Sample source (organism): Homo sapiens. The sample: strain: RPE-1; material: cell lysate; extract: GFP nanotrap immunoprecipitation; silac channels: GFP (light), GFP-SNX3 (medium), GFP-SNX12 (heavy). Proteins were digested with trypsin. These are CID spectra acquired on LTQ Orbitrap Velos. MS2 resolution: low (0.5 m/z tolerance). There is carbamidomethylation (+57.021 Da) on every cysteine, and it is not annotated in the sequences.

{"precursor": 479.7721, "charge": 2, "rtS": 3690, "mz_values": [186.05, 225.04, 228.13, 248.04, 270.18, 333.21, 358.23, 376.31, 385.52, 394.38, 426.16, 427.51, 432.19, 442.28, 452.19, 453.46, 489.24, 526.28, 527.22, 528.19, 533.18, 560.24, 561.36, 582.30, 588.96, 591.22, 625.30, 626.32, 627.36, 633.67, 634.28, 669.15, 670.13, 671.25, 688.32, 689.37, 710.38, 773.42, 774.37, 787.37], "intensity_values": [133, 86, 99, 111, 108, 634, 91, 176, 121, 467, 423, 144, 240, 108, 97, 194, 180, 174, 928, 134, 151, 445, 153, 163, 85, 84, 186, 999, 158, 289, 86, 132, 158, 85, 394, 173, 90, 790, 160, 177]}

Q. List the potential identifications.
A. NAFVTGIAR(+10.01)
Posterior probability: 0.99

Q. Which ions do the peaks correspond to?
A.
y6: 626.32
y5: 527.22
y7: 773.42
b3: 333.21
y4: 426.16
b4: 432.19
y6 M+1: 627.36
b5: 533.18
y5 M+1: 528.19
b2: 186.05

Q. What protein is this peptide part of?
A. Cytoplasmic FMR1-interacting protein 1 (CYFIP1, Q7L576), residues 50 to 58; the same sequence is also encoded elsewhere (other genes: 1).

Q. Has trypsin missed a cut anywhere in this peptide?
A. No missed sites.

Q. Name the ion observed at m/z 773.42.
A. Ion: y7. m/z: 773.42. Corresponds to the last 7 residues (FVTGIAR), charge 1+.